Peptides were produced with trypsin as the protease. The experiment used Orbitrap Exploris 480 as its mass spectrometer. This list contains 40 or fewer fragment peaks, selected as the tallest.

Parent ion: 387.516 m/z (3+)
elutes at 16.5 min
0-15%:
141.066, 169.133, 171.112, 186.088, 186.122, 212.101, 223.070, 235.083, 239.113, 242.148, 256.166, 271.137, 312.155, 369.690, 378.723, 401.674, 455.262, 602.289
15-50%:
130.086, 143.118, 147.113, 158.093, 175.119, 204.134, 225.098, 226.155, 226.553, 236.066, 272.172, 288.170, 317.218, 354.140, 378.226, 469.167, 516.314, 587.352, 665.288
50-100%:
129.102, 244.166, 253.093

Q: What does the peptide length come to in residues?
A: It has 10 residues.

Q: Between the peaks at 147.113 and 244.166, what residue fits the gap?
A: The residue matching the gap of 97.053 is proline (P), residue mass 97.053.

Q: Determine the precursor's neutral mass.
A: 1159.526 Da, calculated as (m/z − 1.00728) × 3.

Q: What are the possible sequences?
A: DHPVDTHDPK
Posterior probability: 0.99

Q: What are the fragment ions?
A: y1 at 147.113, y2 at 244.166, y7(3+) at 271.137, b2 at 253.093, b6 at 665.288, b7(2+) at 401.674, y1-H2O at 129.102, y1-NH3 at 130.086, y2-H2O at 226.155, b2-H2O at 235.083, a2 at 225.098, int. PVD at 312.155, int. DTH at 354.140, int. DTHD at 469.167